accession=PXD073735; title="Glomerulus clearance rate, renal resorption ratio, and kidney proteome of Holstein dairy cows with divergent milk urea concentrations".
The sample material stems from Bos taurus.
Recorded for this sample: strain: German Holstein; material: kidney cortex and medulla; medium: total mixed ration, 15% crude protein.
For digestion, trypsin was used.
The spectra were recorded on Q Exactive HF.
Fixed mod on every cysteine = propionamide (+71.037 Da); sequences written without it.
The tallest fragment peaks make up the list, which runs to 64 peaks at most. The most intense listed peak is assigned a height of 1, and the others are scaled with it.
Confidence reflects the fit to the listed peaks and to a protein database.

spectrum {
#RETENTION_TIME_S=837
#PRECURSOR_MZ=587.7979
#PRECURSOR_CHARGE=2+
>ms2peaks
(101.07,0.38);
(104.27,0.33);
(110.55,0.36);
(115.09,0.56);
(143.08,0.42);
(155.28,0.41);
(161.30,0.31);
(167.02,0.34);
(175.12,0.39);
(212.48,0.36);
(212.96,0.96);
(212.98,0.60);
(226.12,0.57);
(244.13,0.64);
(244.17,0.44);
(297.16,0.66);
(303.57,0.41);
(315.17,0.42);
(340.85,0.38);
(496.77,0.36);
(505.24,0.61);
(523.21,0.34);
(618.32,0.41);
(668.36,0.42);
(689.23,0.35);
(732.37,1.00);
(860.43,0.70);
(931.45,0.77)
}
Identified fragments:
y6	732.37
b9	931.45
y7	860.43
b4-H2O	297.16
b3	244.13
y4	505.24
b3-H2O	226.12
a2	115.09
y2	244.17
b2	143.08
b4	315.17
y5	618.32
Imm-Q	101.07
Proposed peptide: AATAQNIM(ox)NPK, 99%
Mods: oxidation on M8
Precursor mass error: +0.0 ppm
Intensity explained: 55%
Bond coverage: 7 of 10
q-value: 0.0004
Precursor neutral mass: 1173.581 Da
Stretches of unproven order: M8-N9, P10-K11